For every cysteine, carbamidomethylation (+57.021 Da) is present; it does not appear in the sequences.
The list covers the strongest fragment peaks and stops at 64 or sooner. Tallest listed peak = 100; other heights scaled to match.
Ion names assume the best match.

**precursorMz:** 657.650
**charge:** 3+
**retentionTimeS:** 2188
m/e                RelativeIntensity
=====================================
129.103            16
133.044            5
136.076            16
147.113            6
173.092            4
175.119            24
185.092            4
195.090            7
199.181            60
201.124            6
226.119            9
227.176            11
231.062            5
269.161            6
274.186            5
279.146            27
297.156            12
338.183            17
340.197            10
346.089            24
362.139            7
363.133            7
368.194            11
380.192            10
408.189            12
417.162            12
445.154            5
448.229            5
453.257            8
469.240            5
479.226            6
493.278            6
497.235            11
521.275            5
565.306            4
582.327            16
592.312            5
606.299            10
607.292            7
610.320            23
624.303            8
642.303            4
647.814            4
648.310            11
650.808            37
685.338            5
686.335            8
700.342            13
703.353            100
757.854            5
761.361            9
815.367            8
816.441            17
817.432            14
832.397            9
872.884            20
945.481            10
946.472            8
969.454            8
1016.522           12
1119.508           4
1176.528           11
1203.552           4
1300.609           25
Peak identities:
y1-H2O: 129.103
imm. Y: 136.076
y1: 147.113
a2: 199.181
b2: 227.176
internal-DDD: 346.089
y7-NH3 2+: 408.189
internal-DDDV: 445.154
y5: 624.303
y11 2+: 650.808
y12 2+: 700.342
y13 2+: 757.854
y6: 761.361
y14 2+: 815.367
y7: 832.397
y15 2+: 872.884
y8: 969.454
y10: 1203.552
y11: 1300.609
Match: IIDDDVPSFHAHGYQEK, probability 0.99
Modified residues: none
Formula: C88H127N23O29
Calculated mass: 1969.9170 Da
Matched intensity: 37%
Bond coverage: 11 of 16
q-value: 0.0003
From protein: Beta-crystallin B2 (CRYBB2, P43320)
Protein positions: 124-140
Precursor neutral mass: 1969.928 Da
Specificity: one end was not made by the enzyme
Order not fixed by the main ion series: S8-F9, G13-E16

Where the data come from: Species sampled: Homo sapiens. Conditions of this sample: material: lens fiber cells; extract: urea-insoluble fraction; lens region: inner nucleus. Digestion protease: trypsin. Fragmentation was carried out by HCD, with Q Exactive as the instrument.